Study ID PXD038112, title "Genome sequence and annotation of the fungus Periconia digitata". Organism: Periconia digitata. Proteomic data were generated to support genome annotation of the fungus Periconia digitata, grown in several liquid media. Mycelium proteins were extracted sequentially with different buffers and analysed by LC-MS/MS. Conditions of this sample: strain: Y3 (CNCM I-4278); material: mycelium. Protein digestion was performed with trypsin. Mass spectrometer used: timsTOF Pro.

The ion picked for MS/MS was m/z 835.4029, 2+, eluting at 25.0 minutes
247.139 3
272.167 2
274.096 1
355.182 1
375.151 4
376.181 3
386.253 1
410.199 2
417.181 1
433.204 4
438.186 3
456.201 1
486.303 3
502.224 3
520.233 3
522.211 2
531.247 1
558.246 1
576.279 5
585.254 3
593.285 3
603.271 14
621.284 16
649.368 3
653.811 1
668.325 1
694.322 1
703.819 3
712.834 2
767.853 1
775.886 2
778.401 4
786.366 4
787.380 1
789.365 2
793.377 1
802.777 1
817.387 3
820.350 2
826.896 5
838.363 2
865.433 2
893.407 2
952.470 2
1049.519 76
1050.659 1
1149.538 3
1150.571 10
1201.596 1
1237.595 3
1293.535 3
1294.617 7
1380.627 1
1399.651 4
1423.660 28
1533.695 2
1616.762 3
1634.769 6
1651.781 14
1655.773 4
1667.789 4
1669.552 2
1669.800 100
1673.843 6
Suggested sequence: VFEGSTPSSEYTIPR
Estimated probability: 0.99
Mods: none | Molecular formula: C74H112N18O26 | Mass error: -4.9 ppm | Cleavages seen: 11 of 14 | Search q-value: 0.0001 | From protein: K Homology domain-containing protein (PDIGIT_LOCUS5230, A0A9W4XKT4) | Residues: 602-616 | Measured neutral mass: 1668.791 Da | Peptide ends: one end was not made by the enzyme | Order taken from the database: V1-F2, T12-I13, P14-R15
Fragment assignments: 272.167 (y2) | 486.303 (y4) | 649.368 (y5) | 778.401 (y6) | 865.433 (y7) | 952.470 (y8) | 1049.519 (y9) | 1150.571 (y10) | 1237.595 (y11) | 1294.617 (y12) | 1423.660 (y13) | 247.139 (b2) | 376.181 (b3) | 433.204 (b4) | 520.233 (b5) | 621.284 (b6) | 703.819 (y13-NH3^2) | 502.224 (b5-H2O) | 603.271 (b6-H2O) | 1380.627 (b13-H2O) | 593.285 (a6) | 826.896 (prec-NH3^2) | 1669.800 (prec) | 375.151 (int EGST)